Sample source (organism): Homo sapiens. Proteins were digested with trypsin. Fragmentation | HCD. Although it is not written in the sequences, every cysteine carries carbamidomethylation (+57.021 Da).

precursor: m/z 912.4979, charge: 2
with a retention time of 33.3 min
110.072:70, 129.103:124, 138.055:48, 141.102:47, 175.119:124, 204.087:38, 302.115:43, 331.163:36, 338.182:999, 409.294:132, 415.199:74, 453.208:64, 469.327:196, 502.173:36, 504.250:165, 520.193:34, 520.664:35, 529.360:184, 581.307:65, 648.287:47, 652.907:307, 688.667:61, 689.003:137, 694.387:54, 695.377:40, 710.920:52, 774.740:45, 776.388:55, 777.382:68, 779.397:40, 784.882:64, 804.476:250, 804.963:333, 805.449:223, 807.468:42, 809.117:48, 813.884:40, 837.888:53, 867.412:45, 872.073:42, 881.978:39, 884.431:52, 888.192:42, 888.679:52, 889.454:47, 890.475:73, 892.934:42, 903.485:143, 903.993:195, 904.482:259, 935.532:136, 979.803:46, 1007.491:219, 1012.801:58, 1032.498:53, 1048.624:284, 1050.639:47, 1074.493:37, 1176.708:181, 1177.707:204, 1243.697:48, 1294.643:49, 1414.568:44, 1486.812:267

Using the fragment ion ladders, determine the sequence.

In neutral form, the 2+ precursor at m/z 912.4979 has a mass of 1822.981 Da.

Starting from water plus a proton (19.018), the y series reads from the C-terminus:
y1 175.119: +156.101 = R
y2 338.182: +163.063 = Y
y3 453.208: +115.026 = D
y4 581.307: +128.099 = K
y5 694.387: +113.080 = L/I
y6 807.468: +113.081 = L/I
y7 935.532: +128.064 = Q
y8 1048.624: +113.092 = L/I
y9 1176.708: +128.084 = K
Remainder from the last y ion to MH+: 647.28 = a stretch that the mass alone does not identify

The b ladder begins at 1.007 (a proton) and is read from the N-terminus:
b 520.193: +519.186 = a stretch that the mass alone does not identify
b 648.287: +128.094 = K
b 776.388: +128.101 = K
b 889.454: +113.066 = L/I
b 1243.697: +354.243 = a stretch that the mass alone does not identify
b 1486.812: +243.115 = perhaps D + K, or G + W, or R + S (order unknown)
MH+ less water exceeds the last b ion by 319.17, corresponding to perhaps R + Y (order unknown)

What the steps support is <519.186>KKLQLLKDYR; they leave the rest open. Any L could be I.

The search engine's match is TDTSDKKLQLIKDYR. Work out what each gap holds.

TDTSD accounts for the 519.186 gap (calc. 519.181).
The peptide's calculated mass is 1822.979 Da.

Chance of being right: 0.99
Explained peaks: 175.119 y1, 331.163 internal SDK, 338.182 y2, 453.208 y3, 502.173 b5-H2O, 520.193 b5, 581.307 y4, 648.287 b6, 652.907 y10++, 694.387 y5, 776.388 b7, 807.468 y6, 889.454 b8, 903.485 precursor-H2O++, 903.993 precursor-NH3++, 935.532 y7, 1048.624 y8, 1176.708 y9, 1177.707 y9 isotope, 1243.697 b11, 1486.812 b13